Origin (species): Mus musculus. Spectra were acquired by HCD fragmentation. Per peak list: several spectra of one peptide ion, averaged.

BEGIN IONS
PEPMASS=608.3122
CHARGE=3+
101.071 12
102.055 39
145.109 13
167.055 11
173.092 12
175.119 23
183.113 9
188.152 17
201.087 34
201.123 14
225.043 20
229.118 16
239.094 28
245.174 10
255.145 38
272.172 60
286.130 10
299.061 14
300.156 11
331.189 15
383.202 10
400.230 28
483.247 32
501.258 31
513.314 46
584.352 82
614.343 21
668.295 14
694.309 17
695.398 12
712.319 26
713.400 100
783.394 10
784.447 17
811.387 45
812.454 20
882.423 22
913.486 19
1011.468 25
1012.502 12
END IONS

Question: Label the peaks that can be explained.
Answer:
175.12,y1
272.17,y2
400.23,y3
513.31,y4
584.35,y5
713.40,y6
331.19,b1
712.32,b4
811.39,b5
882.42,b6
1011.47,b7
255.15,y2-NH3
383.20,y3-NH3
501.26,b3-H3PO4
614.34,b4-H3PO4
694.31,b4-H2O
784.45,b6-H3PO4
913.49,b7-H3PO4
783.39,a5
173.09,AE-CO internal
201.09,AE internal
201.12,EV-CO internal
229.12,EV internal
300.16,VAE internal
101.07,Imm-Q
102.06,Imm-E
145.11,whole tag

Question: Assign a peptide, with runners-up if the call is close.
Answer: [iTRAQ4plex]-WS[Phospho]TLVAEVEALQPR (good); [iTRAQ4plex]-WST[Phospho]LVAEVEALQPR (speculative)